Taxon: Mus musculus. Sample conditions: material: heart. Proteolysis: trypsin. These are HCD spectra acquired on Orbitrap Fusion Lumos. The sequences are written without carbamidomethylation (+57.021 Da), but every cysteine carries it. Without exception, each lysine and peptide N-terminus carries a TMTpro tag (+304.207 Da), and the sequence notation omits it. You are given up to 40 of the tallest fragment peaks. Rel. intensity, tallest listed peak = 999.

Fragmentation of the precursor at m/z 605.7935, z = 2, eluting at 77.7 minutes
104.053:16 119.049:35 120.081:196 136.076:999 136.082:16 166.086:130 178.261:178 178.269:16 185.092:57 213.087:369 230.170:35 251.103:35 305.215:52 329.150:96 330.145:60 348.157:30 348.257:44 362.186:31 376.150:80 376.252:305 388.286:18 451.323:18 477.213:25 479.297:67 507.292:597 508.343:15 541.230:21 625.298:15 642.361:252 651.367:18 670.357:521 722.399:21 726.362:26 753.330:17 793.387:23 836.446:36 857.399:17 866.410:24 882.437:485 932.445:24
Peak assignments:
166.086,y1
329.150,y2
541.230,y4
376.252,b1
507.292,b2
670.357,b3
882.437,b5
348.257,a1
479.297,a2
642.361,a3
185.092,int. PD-28
213.087,int. PD
376.150,int. YPD
104.053,Imm-M
120.081,Imm-F
136.076,Imm-Y
305.215,intact tag
ID: AMYPDYF
Estimated confidence: very likely
Alternatives: -
Modified residues: only the fixed ones; Chemical formula: C52[13C]7H80N8[15N]2O15S; Monoisotopic mass: 1209.5701 Da; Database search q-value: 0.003; Source protein: NADH dehydrogenase [ubiquinone] 1 beta subcomplex subunit 9 (Ndufb9, Q9CQJ8); Peptide ends: one end was not made by the enzyme; Residues the ladder does not order: P4-D5